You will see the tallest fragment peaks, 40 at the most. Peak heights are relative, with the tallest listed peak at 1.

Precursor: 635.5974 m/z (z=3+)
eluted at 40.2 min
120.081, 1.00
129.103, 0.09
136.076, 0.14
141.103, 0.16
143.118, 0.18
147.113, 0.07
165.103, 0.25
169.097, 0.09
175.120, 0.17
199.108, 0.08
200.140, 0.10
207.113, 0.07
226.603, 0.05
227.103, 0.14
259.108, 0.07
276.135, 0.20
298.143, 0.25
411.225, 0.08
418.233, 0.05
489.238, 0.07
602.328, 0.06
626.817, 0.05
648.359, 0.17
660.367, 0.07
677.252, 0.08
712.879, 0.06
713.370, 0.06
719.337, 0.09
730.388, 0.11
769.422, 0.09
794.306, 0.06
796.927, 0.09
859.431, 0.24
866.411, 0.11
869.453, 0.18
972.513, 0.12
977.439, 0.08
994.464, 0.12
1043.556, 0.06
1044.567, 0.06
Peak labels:
175.120 → y1
677.252 → y10^2
794.306 → y12^2
143.118 → a2
120.081 → imm(F)
136.076 → imm(Y)
Plausible peptides:
#1 GLFSFYEDGHQEC(+57.02)C(+57.02)R (prob. 0.60)
#2 anything else (prob. 0.40)
Neutral mass: 1903.770 Da

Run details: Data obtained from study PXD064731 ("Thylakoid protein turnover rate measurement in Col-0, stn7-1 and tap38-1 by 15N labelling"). organism=Arabidopsis thaliana. Conditions of this sample: strain: Col-0; genotype: wild type; treatment: 15N metabolic labelling. Protein cleavage by trypsin. MS/MS on Orbitrap Exploris 240, fragmentation by HCD.